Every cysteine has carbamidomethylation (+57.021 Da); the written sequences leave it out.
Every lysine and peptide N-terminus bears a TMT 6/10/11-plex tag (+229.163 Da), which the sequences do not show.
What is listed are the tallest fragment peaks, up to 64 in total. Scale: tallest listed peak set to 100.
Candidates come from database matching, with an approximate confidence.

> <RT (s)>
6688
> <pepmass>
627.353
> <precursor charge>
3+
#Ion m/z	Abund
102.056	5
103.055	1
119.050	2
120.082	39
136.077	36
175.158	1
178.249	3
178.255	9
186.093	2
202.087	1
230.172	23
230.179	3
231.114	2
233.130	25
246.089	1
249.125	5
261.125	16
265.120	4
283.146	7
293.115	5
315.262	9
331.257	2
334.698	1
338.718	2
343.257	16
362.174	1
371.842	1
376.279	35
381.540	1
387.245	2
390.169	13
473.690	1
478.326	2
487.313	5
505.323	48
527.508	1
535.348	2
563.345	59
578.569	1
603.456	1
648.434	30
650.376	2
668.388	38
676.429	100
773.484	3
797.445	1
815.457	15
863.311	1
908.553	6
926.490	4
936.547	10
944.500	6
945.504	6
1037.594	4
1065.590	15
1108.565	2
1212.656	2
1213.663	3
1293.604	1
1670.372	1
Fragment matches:
| m/z | ion |
|---|---|
| 102.056 | immonium E |
| 120.082 | immonium F |
| 136.077 | immonium Y |
| 230.172 | intact tag |
| 233.130 | internal PY-CO |
| 261.125 | internal PY |
| 265.120 | internal YE-CO |
| 293.115 | internal YE |
| 315.262 | a1 |
| 334.698 | y3++ |
| 343.257 | b1 |
| 376.279 | y1 |
| 390.169 | internal PYE |
| 478.326 | a2 |
| 487.313 | y2-H2O |
| 505.323 | y2 |
| 535.348 | a3 |
| 563.345 | b3 |
| 648.434 | a4 |
| 650.376 | y3-H2O |
| 668.388 | y3 |
| 676.429 | b4 |
| 773.484 | b5 |
| 797.445 | y4-H2O |
| 815.457 | y4 |
| 908.553 | a6 |
| 926.490 | y5-H2O |
| 936.547 | b6 |
| 944.500 | y5 |
| 945.504 | y5 isotope |
| 1037.594 | a7 |
| 1065.590 | b7 |
| 1212.656 | b8 |
Assignment: LYGLPYEFYEK
Assignment confidence: 99%
Mods: only the fixed ones; Calculated mass: 1879.0173 Da; Share of listed intensity explained: 91%; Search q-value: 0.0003; From protein: Acetate kinase (ackA, B8FRT2)

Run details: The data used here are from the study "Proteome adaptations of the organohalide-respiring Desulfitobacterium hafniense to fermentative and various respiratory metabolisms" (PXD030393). Sample organism: Desulfitobacterium hafniense DCB-2. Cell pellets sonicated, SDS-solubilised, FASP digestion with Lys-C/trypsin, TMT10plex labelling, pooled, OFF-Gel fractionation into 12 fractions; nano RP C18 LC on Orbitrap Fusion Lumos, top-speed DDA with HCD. Experimental condition: strain: DCB-2; material: cells; extract: OFF-Gel peptide fraction; fraction: 03. Cleaved with trypsin. Spectra were acquired by HCD fragmentation; the instrument was Orbitrap Fusion Lumos.